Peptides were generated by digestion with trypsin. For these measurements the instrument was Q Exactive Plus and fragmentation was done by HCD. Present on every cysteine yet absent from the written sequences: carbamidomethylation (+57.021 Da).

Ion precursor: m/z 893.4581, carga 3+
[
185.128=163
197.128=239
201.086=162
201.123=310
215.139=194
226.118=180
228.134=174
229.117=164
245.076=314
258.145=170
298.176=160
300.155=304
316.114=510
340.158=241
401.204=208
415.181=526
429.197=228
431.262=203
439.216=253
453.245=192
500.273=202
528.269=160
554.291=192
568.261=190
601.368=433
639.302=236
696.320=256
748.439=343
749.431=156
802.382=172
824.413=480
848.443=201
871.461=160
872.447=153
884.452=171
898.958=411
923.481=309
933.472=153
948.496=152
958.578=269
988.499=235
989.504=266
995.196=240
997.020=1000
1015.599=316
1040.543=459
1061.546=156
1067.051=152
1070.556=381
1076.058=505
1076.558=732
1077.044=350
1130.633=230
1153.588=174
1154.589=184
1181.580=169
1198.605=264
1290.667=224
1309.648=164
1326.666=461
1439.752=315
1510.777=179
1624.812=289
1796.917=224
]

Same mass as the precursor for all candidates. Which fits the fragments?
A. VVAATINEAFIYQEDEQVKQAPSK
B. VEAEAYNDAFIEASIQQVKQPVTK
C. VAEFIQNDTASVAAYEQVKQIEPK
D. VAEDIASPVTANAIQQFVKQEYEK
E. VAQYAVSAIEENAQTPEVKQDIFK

Choose D, VAEDIASPVTANAIQQFVKQEYEK.

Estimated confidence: 99%
Fragment annotation: 997.020 (y17 2+), 1076.558 (y19 2+ isotope), 415.181 (b4), 316.114 (internal AED), 1076.058 (y19 2+), 824.413 (y6), 1326.666 (y10), 1040.543 (y18 2+), 898.958 (y15 2+), 1070.556 (y8), 1439.752 (y11), 245.076 (internal ED), 201.123 (internal VT), 923.481 (y7), 300.155 (b3), 1624.812 (y13), 1198.605 (y9), 696.320 (y5), 439.216 (y3), 197.128 (internal PV), 988.499 (y17-NH3 2+), 429.197 (internal AEDI), 1796.917 (y15), 500.273 (a5), 848.443 (y14 2+), 554.291 (internal PVTANA), 453.245 (y7-H2O 2+), 568.261 (y4), 1510.777 (y12), 258.145 (y2-H2O), 1181.580 (y9-NH3), 229.117 (internal DI), 1309.648 (y10-NH3), 185.128 (internal IA), 201.086 (internal AE), 298.176 (internal PVT), 528.269 (b5), 1067.051 (y19-H2O 2+), 948.496 (y16 2+)